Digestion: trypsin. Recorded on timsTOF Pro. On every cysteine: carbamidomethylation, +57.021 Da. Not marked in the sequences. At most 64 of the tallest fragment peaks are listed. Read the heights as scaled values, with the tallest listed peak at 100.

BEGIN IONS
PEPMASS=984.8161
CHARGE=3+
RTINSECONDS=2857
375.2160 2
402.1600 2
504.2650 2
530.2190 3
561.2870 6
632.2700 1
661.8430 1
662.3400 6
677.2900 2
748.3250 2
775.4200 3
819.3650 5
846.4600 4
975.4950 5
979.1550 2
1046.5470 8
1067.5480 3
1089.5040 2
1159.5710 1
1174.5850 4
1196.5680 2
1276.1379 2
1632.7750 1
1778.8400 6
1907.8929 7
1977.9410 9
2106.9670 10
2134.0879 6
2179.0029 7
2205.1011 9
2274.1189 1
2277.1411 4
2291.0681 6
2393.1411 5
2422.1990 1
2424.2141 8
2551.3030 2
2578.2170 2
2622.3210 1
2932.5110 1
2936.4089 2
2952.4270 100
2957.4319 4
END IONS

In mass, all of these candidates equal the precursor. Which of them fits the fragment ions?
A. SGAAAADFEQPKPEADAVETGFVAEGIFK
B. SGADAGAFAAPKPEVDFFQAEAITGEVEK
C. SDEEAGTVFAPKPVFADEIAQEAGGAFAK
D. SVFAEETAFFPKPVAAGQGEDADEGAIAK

B. Count the b and y ions that match: 0 for A, 26 for B, 0 for C and 1 for D.

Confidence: 99%
Peak identities: b5 at 402.16 | y4 at 504.27 | b7 at 530.22 | y5 at 561.29 | y6 at 662.34 | b8 at 677.29 | b9 at 748.33 | y7 at 775.42 | b10 at 819.37 | y8 at 846.46 | y9 at 975.50 | precursor-17(3+) at 979.16 | y10 at 1046.55 | y19(2+) at 1067.55 | b22(2+) at 1089.50 | y11 at 1174.59 | b24(2+) at 1196.57 | y24(2+) at 1276.14 | b18 at 1778.84 | b20 at 1977.94 | b21 at 2106.97 | y19 at 2134.09 | y20 at 2205.10 | b23 at 2291.07 | y24 at 2551.30 | b26 at 2578.22 | y25 at 2622.32 | precursor at 2952.43